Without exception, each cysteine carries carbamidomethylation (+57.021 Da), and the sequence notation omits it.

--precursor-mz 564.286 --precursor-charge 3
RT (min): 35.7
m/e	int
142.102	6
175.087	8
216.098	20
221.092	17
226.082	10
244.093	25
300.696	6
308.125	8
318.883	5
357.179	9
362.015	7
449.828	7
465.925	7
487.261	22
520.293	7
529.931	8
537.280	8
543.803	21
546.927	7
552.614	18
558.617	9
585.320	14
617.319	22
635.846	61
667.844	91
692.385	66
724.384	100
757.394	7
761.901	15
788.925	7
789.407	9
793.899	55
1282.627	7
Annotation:
487.261  y8^2
543.803  y9^2
617.319  y10^2
667.844  y11^2
724.384  y12^2
244.093  b2
357.179  b3
585.320  y10-CH4SO^2
635.846  y11-CH4SO^2
692.385  y12-CH4SO^2
226.082  b2-H2O
216.098  a2
558.617  precursor-NH3^3
Putative peptide: NELTM(+15.99)IAEIAERER
ID confidence: high, 90%
PTMs: oxidation on M5 | Chemical formula: C69H119N21O26S | Calculated mass: 1689.8356 Da | Explained intensity: 68% | Cleavages seen: 5 of 13 | Taxon: Ferrimicrobium acidiphilum

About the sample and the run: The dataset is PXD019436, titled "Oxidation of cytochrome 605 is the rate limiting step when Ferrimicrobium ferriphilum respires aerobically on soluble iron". Material from Ferrimicrobium acidiphilum DSM 19497 was analysed. The sample: strain: DSM 19497; material: cells. For digestion, trypsin was used. Spectra were recorded on Orbitrap Fusion using HCD fragmentation.